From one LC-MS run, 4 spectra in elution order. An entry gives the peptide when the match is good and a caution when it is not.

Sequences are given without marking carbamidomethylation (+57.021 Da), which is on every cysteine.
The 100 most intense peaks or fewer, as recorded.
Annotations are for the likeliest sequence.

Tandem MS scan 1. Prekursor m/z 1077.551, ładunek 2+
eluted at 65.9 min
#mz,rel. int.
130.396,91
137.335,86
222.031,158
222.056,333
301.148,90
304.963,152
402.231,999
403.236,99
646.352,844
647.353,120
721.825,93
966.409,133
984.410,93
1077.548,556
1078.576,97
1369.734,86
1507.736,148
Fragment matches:
* 402.231 = y4
* 646.352 = y6
* 1507.736 = b15
* 966.409 = b10-H2O
* 647.353 = y6+i
* 403.236 = y4+i
* 984.410 = b10
Best candidate: TSNSQHGNSAPSLLIPFPGTK at M+1
Est. probability: 0.60

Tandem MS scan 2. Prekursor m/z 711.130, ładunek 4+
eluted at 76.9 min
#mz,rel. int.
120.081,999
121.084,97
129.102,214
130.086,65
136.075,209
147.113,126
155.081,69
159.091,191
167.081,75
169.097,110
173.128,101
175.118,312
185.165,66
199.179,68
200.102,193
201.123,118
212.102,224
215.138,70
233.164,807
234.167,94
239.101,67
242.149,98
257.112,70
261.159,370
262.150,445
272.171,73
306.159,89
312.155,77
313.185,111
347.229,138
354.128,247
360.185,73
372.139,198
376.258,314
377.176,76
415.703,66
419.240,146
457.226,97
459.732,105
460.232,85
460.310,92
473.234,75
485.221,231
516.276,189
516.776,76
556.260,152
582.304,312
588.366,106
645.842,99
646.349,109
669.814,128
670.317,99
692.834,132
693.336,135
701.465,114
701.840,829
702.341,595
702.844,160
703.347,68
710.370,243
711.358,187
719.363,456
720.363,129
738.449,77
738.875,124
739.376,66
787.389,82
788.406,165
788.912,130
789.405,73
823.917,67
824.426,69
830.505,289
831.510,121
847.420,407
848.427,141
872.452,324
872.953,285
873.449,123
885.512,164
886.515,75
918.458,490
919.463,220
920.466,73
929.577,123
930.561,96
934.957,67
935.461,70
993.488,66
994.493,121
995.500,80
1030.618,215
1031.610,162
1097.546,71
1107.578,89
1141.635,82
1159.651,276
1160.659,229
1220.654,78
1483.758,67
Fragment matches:
* 120.081 = imm F
* 233.164 = b4-H2O^2
* 262.150 = y2
* 872.452 = y16^2
* 175.118 = y1
* 872.953 = y16^2+i
* 136.075 = imm Y
* 788.406 = y14^2
* 885.512 = b8
* 788.912 = y14^2+i
* 738.875 = y13^2
* 873.449 = y16^2+2i
* 646.349 = y11^2+i
* 645.842 = y11^2
* 242.149 = internal-AVA
* 121.084 = imm F+i
* 787.389 = y7
* 738.449 = b7
* 377.176 = y3
* 886.515 = b8+i
* 824.426 = y15^2+i
* 823.917 = y15^2
* 739.376 = y13^2+i
Best candidate: KLQLTPGFPNPAVADAYLRPVVDDSR at M+2
Est. probability: 0.90
Organism: Mus musculus

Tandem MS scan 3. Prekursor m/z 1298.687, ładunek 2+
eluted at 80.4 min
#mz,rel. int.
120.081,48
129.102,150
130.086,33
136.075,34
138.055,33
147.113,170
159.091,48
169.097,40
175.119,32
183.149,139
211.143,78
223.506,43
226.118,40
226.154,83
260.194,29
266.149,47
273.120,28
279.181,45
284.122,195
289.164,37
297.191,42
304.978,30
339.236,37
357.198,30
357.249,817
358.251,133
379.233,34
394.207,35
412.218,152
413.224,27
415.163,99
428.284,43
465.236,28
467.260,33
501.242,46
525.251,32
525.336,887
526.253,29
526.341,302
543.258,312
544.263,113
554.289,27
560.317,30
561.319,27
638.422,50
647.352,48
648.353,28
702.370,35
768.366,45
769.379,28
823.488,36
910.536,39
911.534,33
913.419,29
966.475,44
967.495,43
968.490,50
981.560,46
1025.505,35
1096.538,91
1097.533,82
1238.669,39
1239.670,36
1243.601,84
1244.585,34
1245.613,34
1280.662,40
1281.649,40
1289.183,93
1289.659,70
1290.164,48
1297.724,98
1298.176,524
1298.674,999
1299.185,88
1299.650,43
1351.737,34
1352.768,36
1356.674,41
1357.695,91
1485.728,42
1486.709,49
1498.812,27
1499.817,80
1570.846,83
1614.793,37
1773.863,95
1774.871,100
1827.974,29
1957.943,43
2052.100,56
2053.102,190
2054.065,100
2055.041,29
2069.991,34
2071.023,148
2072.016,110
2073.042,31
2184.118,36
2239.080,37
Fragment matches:
* 525.336 = y5
* 357.249 = y3
* 543.258 = b5
* 526.341 = y5+i
* 284.122 = internal-PAD
* 2053.102 = y20+i
* 147.113 = y1
* 412.218 = b4
* 129.102 = y1-H2O
* 183.149 = internal-IP-CO
* 358.251 = y3+i
* 544.263 = b5+i
* 415.163 = internal-PADM
* 1289.183 = parent-NH3^2
* 1096.538 = b11
* 1243.601 = b12
* 226.154 = b2
* 1097.533 = b11+i
* 1499.817 = y14+i
* 211.143 = internal-IP
* 2052.100 = y20
* 638.422 = y6
* 120.081 = imm F
* 266.149 = internal-PAP
* 981.560 = y10
* 768.366 = b7
* 279.181 = b3-H2O
* 428.284 = y4
* 1485.728 = b14
* 297.191 = b3
* 1356.674 = b13
* 169.097 = internal-PA
* 226.118 = internal-PQ
* 1238.669 = y12
* 910.536 = y9
* 339.236 = y3-H2O
* 823.488 = y8
* 1239.670 = y12+i
* 394.207 = b4-H2O
* 1025.505 = b10
* 379.233 = internal-IPAP
* 1351.737 = y13
* 2069.991 = b20
* 130.086 = y1-NH3
* 911.534 = y9+i
* 525.251 = b5-H2O
* 260.194 = y2
* 526.253 = b5-H2O+i
* 273.120 = internal-QGS
* 554.289 = internal-PQGSLA
* 1498.812 = y14
* 413.224 = b4+i
Best candidate: KPADMPQGSLAFLEQASANIPAPLK at M+2
Est. probability: 0.60
Other candidates: KPADMPQGSLAFLEQ(+0.98)ASANIPAPLK at M+1 (0.40)
The 1 Da shift has two readings: isotope or deamidation.
Organism: Mus musculus

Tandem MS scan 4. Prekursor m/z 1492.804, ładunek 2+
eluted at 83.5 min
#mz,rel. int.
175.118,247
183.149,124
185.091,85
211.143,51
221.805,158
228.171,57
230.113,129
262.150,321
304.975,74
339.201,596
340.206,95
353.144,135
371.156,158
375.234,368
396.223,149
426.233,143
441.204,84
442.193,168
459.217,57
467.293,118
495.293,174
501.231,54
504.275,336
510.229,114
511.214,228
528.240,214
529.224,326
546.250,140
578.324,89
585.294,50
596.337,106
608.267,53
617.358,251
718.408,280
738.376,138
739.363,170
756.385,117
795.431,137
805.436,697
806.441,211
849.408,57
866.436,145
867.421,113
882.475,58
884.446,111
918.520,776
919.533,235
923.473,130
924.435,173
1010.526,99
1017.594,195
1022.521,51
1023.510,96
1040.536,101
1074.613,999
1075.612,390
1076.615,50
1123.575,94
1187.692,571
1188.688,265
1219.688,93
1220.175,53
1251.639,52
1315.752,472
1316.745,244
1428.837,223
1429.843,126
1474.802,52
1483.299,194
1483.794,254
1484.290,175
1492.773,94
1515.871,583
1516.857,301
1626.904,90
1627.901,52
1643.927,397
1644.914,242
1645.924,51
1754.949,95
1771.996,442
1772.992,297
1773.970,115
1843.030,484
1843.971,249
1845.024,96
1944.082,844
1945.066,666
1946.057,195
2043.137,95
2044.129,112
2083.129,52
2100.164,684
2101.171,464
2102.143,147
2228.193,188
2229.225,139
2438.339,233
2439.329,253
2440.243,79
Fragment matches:
* 1074.613 = y10
* 1944.082 = y18
* 918.520 = y8
* 805.436 = y7
* 2100.164 = y20
* 339.201 = internal-PLQ
* 1515.871 = y14
* 1187.692 = y11
* 1843.030 = y17
* 1315.752 = y12
* 2101.171 = y20+i
* 1771.996 = y16
* 1643.927 = y15
* 1075.612 = y10+i
* 375.234 = y3
* 504.275 = y4
* 529.224 = b6-NH3
* 262.150 = y2
* 1772.992 = y16+i
* 718.408 = y6
* 1188.688 = y11+i
* 1483.794 = parent-H2O^2+i
* 2439.329 = y23+i
* 617.358 = y5
* 175.118 = y1
* 1316.745 = y12+i
* 2438.339 = y23
* 1428.837 = y13
* 528.240 = b6-H2O
* 806.441 = y7+i
* 1017.594 = y9
* 1483.299 = parent-H2O^2
* 2228.193 = y21
* 1484.290 = parent-H2O^2+2i
* 495.293 = internal-PLQGV
* 924.435 = b10-NH3
* 739.363 = b8-NH3
* 442.193 = b5-NH3
* 371.156 = b4-NH3
* 396.223 = internal-PLQG
* 866.436 = b9-H2O
* 426.233 = internal-SPLQ
* 546.250 = b6
* 738.376 = b8-H2O
* 230.113 = b2
* 1429.843 = y13+i
* 183.149 = internal-PL-CO
* 756.385 = b8
* 867.421 = b9-NH3
* 2044.129 = y19+i
* 884.446 = b9
* 596.337 = internal-PLQGVT
* 1040.536 = b11
* 1023.510 = b11-NH3
* 1754.949 = y16-NH3
* 2043.137 = y19
* 340.206 = internal-PLQ+i
* 1123.575 = b12-H2O
* 1219.688 = y23^2
* 1626.904 = y15-NH3
* 185.091 = internal-SP
* 441.204 = b5-H2O
* 459.217 = b5
* 2083.129 = y20-NH3
* 1627.901 = y15-NH3+i
* 211.143 = internal-PL
* 1022.521 = b11-H2O
* 1076.615 = y10+2i
Best candidate: QTTGASPLQGVTAQQSLQLGVLSTLELSR at M+1
Est. probability: 0.99
Organism: Mus musculus

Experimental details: In terms of species, the sample is from Mus musculus. Experimental condition: material: male germ cells; fraction: fraction 5. Digestion: trypsin. Spectra were recorded on Q Exactive HF using HCD fragmentation.